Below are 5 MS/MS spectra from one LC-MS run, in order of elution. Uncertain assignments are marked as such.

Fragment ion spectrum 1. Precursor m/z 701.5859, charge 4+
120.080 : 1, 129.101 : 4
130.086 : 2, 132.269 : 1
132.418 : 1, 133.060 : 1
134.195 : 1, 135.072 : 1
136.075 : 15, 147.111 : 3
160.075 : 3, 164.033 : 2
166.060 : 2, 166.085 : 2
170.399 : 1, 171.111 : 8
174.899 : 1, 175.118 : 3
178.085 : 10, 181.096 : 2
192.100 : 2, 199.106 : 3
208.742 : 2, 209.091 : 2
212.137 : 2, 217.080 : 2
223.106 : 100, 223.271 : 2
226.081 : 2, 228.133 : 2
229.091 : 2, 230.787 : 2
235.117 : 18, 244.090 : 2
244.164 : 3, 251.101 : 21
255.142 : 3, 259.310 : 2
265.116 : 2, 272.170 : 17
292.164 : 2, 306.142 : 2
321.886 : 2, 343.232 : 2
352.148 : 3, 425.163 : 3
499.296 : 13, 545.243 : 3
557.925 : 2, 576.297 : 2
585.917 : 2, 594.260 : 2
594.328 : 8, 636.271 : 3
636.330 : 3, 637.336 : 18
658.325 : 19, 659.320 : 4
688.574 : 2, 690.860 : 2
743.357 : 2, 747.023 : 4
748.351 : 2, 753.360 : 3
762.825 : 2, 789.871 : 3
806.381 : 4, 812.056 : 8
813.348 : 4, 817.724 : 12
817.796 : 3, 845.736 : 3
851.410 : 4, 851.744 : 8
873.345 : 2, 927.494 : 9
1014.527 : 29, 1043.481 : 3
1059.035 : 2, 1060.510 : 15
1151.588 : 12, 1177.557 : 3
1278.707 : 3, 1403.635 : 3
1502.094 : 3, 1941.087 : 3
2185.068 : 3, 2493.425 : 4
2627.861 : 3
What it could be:
1. SYTPPHPNNTSNNNLHSSNNLNIPR via the M+1 peak, leaning, 70%
Measured neutral mass: 2802.314 Da (M+1 peak)
Fragment annotation: a2 = 223.106 | y9 = 1014.527 | b2 = 251.101 | internal PH = 235.117 | y2 = 272.170 | y19²⁺ = 1060.510 | imm Y = 136.075 | y4 = 499.296 | y10 = 1151.588 | y22³⁺ = 817.724 | y8 = 927.494 | y23³⁺+i = 851.744 | internal TP-CO = 171.111 | y23³⁺ = 851.410 | y1 = 175.118 | internal TP = 199.106 | b3 = 352.148 | y2-NH3 = 255.142 | y21²⁺ = 1177.557 | internal NL = 228.133 | y10²⁺ = 576.297 | internal YT = 265.116 | internal TP-H2O = 181.096 | internal NN = 229.091

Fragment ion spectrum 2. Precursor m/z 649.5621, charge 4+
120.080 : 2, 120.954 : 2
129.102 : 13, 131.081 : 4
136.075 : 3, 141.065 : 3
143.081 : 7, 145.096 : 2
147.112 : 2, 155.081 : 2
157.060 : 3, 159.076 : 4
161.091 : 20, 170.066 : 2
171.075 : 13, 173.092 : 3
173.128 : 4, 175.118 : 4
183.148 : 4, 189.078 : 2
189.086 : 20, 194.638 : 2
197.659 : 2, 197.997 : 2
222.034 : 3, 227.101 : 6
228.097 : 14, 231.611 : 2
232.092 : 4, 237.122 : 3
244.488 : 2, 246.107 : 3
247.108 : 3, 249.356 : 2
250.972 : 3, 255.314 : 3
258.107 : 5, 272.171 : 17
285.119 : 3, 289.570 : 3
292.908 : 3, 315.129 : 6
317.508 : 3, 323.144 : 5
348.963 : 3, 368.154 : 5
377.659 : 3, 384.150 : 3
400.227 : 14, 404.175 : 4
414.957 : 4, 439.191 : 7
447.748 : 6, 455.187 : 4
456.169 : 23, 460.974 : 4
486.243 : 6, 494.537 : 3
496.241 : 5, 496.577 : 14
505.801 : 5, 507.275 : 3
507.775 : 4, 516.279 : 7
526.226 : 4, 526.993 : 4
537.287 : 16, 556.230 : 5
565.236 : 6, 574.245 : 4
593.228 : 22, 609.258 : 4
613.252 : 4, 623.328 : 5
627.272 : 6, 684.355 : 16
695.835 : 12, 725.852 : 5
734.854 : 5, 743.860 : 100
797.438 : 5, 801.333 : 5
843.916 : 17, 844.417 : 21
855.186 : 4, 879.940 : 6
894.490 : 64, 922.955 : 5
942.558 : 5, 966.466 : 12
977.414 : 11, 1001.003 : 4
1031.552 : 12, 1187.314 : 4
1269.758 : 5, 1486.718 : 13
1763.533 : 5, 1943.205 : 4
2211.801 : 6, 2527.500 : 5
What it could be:
1. STSGSATASSASLPENDHPIFHQPR via the M+1 peak, confident, 99%
Chemical formula: C109H168N34O40
Protein match: Bud site selection protein 9 (BUD9, P53226)
Taxon: Saccharomyces cerevisiae
Measured neutral mass: 2594.219 Da (M+1 peak)
Fragment annotation: y12²⁺ = 743.860 | y7 = 894.490 | internal PEND = 456.169 | internal PENDH = 593.228 | y14²⁺+i = 844.417 | a2 = 161.091 | b2 = 189.086 | y2 = 272.171 | y14²⁺ = 843.916 | y5 = 684.355 | y4 = 537.287 | y3 = 400.227 | y12³⁺+i = 496.577 | internal TSG-H2O = 228.097 | b2-H2O = 171.075 | y12 = 1486.718 | y17²⁺ = 966.466 | y8 = 1031.552 | b12-H2O = 977.414 | y8²⁺ = 516.279 | internal PE = 227.101 | y7²⁺ = 447.748 | b4-H2O = 315.129 | internal PIFHQ = 623.328 | y16²⁺ = 922.955 | y12-H2O²⁺ = 734.854 | y12³⁺ = 496.241 | y6 = 797.438 | b3-H2O = 258.107 | internal SGS = 232.092 | b7-H2O = 574.245 | internal SA = 159.076 | internal SA-CO = 131.081 | y1 = 175.118 | internal SA-H2O = 141.065 | internal TSG = 246.107 | internal AT = 173.092 | imm F = 120.080 | internal AT-CO = 145.096 | internal AT-H2O = 155.081

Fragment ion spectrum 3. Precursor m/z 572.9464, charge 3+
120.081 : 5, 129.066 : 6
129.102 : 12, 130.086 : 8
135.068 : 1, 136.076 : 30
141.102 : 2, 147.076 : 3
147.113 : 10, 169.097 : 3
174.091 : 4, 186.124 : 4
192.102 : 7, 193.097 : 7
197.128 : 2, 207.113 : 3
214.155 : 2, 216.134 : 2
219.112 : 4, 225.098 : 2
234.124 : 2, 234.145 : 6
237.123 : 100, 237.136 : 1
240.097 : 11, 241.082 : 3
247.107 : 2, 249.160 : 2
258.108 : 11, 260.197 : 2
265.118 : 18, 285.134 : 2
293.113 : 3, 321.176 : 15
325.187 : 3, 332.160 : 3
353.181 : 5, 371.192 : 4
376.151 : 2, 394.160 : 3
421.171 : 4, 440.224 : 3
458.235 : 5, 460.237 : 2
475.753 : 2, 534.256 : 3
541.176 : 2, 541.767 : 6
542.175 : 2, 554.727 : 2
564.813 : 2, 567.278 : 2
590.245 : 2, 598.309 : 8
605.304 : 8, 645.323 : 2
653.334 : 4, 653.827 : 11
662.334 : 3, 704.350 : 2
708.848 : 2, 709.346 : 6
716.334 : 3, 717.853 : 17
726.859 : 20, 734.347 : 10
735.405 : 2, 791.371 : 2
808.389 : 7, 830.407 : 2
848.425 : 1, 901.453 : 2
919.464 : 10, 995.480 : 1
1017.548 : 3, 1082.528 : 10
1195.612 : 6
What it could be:
1. TYEQLYK[+57.0215]EFHSSK, leaning, 75%
Measured neutral mass: 1715.817 Da
Fragment annotation: a2 = 237.123 | imm Y = 136.076 | y11²⁺ = 726.859 | b2 = 265.118 | y11-H2O²⁺ = 717.853 | y3 = 321.176 | y1-H2O = 129.102 | internal EQ = 258.108 | y10-NH3²⁺ = 653.827 | internal EQ-H2O = 240.097 | y7 = 919.464 | y6 = 734.347 | y1 = 147.113 | y8 = 1082.528 | y5 = 605.304 | y9²⁺ = 598.309 | y1-NH3 = 130.086 | y12²⁺ = 808.389 | y2 = 234.145 | y9 = 1195.612 | y8²⁺ = 541.767 | y4 = 458.235 | internal EQL-H2O = 353.181 | imm F = 120.081 | internal EQL = 371.192 | y10-H2O²⁺ = 653.334 | internal YEQ = 421.171 | internal YEQL = 534.256 | internal YE = 293.113 | y10²⁺ = 662.334 | y4-H2O = 440.224 | y6-H2O = 716.334 | b3 = 394.160 | internal HS = 225.098 | y7-H2O = 901.453 | b2-H2O = 247.107 | b3-H2O = 376.151 | internal FH = 285.134 | y7²⁺ = 460.237 | y2-H2O = 216.134

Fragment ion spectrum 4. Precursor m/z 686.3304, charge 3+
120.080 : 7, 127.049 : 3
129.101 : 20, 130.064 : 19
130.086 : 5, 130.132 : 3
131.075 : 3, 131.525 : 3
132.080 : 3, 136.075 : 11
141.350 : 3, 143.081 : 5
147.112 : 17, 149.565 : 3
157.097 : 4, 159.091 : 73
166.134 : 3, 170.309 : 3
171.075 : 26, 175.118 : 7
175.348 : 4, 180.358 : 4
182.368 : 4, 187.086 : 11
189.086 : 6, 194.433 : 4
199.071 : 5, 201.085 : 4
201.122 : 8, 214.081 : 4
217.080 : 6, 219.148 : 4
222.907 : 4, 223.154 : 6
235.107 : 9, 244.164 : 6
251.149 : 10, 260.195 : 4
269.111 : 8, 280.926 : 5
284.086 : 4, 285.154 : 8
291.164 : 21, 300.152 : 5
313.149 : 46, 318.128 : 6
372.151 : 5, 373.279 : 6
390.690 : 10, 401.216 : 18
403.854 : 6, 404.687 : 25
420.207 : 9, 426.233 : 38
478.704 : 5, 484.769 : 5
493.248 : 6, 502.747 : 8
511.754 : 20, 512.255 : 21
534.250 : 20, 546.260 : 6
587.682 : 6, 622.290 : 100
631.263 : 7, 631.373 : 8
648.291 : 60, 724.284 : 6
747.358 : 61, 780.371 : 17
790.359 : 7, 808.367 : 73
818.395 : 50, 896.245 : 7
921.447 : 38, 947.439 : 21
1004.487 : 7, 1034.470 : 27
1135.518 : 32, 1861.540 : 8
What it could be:
1. HLNQEWITSEAVNNEGSK via the M+1 peak, confident, 99%
Chemical formula: C87H134N26O32
Protein match: Calnexin homolog (CNE1, P27825)
Taxon: Saccharomyces cerevisiae
Measured neutral mass: 2055.969 Da (M+1 peak)
Fragment annotation: b5 = 622.290 | imm W = 159.091 | b6 = 808.367 | y7 = 747.358 | y6 = 648.291 | y8 = 818.395 | b7 = 921.447 | y11 = 1135.518 | y10 = 1034.470 | internal TS-H2O = 171.075 | b6²⁺ = 404.687 | b8²⁺+i = 512.255 | y3 = 291.164 | y9 = 947.439 | b8²⁺ = 511.754 | y1-H2O = 129.101 | y5 = 534.250 | internal WIT = 401.216 | a6 = 780.371 | y1 = 147.112 | b2 = 251.149 | y4 = 420.207 | b8-H2O²⁺ = 502.747 | internal AVN = 285.154 | b8-H2O = 1004.487 | y6-NH3 = 631.263 | b6-H2O = 790.359 | b9-H2O²⁺ = 546.260 | a2 = 223.154 | b4 = 493.248 | internal SE = 217.080 | internal TSE = 318.128 | internal TS = 189.086 | internal NQE = 372.151 | internal SE-H2O = 199.071 | y1-NH3 = 130.086 | internal EAV = 300.152 | internal EA = 201.085

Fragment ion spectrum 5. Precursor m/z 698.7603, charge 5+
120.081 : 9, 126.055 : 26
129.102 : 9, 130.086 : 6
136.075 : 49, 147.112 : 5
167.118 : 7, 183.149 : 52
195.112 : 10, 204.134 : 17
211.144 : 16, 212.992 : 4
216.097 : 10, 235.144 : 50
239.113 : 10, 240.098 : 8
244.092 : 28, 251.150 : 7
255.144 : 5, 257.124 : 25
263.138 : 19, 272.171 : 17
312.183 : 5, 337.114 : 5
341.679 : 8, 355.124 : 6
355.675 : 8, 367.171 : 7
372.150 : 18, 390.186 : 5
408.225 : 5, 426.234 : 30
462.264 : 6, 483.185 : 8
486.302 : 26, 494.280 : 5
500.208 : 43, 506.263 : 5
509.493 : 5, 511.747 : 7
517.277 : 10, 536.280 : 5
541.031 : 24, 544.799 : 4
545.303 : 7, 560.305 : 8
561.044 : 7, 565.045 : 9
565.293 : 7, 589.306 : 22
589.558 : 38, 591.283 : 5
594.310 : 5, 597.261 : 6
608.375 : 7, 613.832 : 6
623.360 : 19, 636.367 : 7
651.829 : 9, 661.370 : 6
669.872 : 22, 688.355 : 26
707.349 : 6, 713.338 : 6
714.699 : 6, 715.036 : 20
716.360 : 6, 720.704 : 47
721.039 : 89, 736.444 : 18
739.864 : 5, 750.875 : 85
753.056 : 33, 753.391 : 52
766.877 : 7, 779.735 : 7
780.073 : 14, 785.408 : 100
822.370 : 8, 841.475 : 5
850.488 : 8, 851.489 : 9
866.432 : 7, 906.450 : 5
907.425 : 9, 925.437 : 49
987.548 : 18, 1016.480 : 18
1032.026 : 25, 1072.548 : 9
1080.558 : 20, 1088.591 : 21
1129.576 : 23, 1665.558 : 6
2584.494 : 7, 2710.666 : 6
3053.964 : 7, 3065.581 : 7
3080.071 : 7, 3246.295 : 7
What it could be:
1. DQQQPLSQPLPPPPQQQQDLHTHNLHTIPR via the M+1 peak, fairly confident, 95%
Chemical formula: C152H238N48O47
Protein match: Protein BOP3 (BOP3, P53958)
Taxon: Saccharomyces cerevisiae
Measured neutral mass: 3488.765 Da (M+1 peak)
Fragment annotation: y20³⁺ = 785.408 | y18³⁺+i = 721.039 | internal PL-CO = 183.149 | y19³⁺+i = 753.391 | y4-NH3²⁺ = 235.144 | b8 = 925.437 | y18³⁺ = 720.704 | b4 = 500.208 | y19³⁺ = 753.056 | internal QPLS = 426.234 | b2 = 244.092 | y17³⁺ = 688.355 | y4 = 486.302 | y17²⁺ = 1032.026 | internal QQ = 257.124 | y11²⁺ = 669.872 | y9 = 1088.591 | y18²⁺ = 1080.558 | y5 = 623.360 | y8 = 987.548 | y6 = 736.444 | b3 = 372.150 | y2 = 272.171 | internal PL = 211.144 | a2 = 216.097 | internal PP = 195.112 | internal HT = 239.113 | internal PPPPQ = 517.277 | b8-H2O = 907.425 | y7+i = 851.489 | b4-NH3 = 483.185 | y7 = 850.488 | internal LH = 251.150 | y9²⁺+i = 545.303 | internal PLSQPL = 636.367 | internal PP-CO = 167.118 | internal PPQQQQ = 707.349 | b5 = 597.261 | b3-NH3 = 355.124 | y2-NH3 = 255.144 | y8²⁺ = 494.280 | y5²⁺ = 312.183 | y9²⁺ = 544.799

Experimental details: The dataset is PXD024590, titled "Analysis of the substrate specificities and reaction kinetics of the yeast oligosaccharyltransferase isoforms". Species: Saccharomyces cerevisiae. The study compares the two isoforms of the yeast oligosaccharyltransferase complex, containing either Ost3p or Ost6p, purified from engineered strains that express only one isoform. Mass spectrometry of the purified complexes measured glycosylation site occupancy (after EndoH treatment) and site-specific glycan profiles on the complex glycoproteins Stt3p, Wbp1p and Ost1p. Kinetic assays with synthetic peptides and lipid-linked oligosaccharides were done separately by UPLC. Sample details: strain: BY4742 derivative; material: purified oligosaccharyltransferase complex; genotype: OST3 complex only (ost6 deletion, OST3 overexpression, OST4-1D4 tag); extract: tryptic peptides, EndoH deglycosylated. Digestion protease: trypsin. For these measurements the instrument was Q Exactive and fragmentation was done by HCD.